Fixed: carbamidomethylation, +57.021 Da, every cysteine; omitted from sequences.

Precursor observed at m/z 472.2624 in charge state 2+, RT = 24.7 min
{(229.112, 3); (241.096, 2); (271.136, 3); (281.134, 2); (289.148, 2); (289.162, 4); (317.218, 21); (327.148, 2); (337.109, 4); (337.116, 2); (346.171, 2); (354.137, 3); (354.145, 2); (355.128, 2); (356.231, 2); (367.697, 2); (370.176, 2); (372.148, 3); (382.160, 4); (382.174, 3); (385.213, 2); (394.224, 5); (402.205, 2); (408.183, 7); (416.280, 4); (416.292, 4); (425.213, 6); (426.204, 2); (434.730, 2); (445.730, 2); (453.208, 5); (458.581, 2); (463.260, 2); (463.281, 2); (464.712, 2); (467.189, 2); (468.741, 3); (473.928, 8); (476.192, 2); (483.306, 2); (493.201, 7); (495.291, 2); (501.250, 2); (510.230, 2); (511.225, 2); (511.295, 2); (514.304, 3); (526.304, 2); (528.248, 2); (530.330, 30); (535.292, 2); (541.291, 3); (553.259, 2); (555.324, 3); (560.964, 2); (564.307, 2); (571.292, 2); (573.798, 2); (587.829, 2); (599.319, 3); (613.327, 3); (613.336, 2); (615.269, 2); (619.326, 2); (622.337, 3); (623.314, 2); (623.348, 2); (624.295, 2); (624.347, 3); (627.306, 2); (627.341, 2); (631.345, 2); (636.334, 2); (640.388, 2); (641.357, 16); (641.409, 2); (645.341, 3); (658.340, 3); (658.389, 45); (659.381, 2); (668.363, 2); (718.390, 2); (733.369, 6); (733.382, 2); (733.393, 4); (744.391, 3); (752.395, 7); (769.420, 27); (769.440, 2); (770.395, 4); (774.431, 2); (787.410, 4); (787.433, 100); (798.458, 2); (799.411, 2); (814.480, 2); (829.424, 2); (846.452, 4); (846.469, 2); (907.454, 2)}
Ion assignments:
  787.433 y7
  658.389 y6
  530.330 y5
  769.420 y7-18
  317.218 y3
  641.357 y6-17
  394.224 y7(2+)
  416.292 y4
  770.395 y7-17
  599.319 a6
  627.306 b6
  463.260 precursor-18(2+)
  528.248 b5
  511.225 b5-17
  385.213 y7-18(2+)
  510.230 b5-18
Likeliest peptide: GVEQNVGLK (prob. 99%)
PTMs: none | Precursor error: -3.4 ppm | Intensity explained: 54% | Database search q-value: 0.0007 | Organism: Candidatus Lokiarchaeum | Measured neutral mass: 942.510 Da | Order not shown by the fragments: G1-V2, G7-K9

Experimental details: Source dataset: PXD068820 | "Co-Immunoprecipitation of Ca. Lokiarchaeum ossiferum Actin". organism=Candidatus Lokiarchaeum ossiferum. Mild formaldehyde crosslinking, detergent lysis, anti-Lokiactin or IgG magnetic-bead IP; on-bead LysC/trypsin digestion, C18 StageTips; nanoLC (Aurora C18, 60 min gradient) on timsTOF HT in DDA-PASEF mode; FragPipe label-free quantification. Sample details: material: formaldehyde-crosslinked cell lysate; treatment: IgG beads (control); extract: immunoprecipitation, on-bead digest. Proteins were subjected to digestion with trypsin. Acquisition was done on timsTOF HT.